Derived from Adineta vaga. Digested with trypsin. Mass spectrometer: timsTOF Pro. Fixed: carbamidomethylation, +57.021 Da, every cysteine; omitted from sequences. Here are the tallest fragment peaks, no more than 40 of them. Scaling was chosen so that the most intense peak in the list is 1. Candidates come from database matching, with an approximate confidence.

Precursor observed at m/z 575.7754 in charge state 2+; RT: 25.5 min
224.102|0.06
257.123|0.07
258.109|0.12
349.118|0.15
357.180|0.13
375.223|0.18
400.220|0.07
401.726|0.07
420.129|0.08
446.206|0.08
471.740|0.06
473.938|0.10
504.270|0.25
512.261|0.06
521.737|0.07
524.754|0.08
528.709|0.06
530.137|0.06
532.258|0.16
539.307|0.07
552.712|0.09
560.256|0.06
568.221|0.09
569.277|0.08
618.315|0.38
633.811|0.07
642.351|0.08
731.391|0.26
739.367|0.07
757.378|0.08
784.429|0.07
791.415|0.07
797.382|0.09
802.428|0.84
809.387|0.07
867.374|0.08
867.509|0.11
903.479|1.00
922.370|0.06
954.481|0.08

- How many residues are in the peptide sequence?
  Length: 10 residues.

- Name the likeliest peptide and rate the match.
  SCTALNEIDK
Confidence in the match: firm

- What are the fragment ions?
  349.118: b3; 357.180: int(LNE); 375.223: y3; 400.220: int(TALN); 401.726: y7++; 446.206: int(CTAL); 504.270: y4; 532.258: y9++; 618.315: y5; 731.391: y6; 784.429: y7-H2O; 802.428: y7; 903.479: y8

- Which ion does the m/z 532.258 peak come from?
  The signal at m/z 532.258 corresponds to y9++, namely the last 9 residues (CTALNEIDK), charge 2+.

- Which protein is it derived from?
  Thioredoxin-like protein 1 (EDS130_LOCUS37728, A0A814IPB2, Adineta ricciae), residues 126 to 135 (not unique: other genes encoding it, 3).

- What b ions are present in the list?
  b3.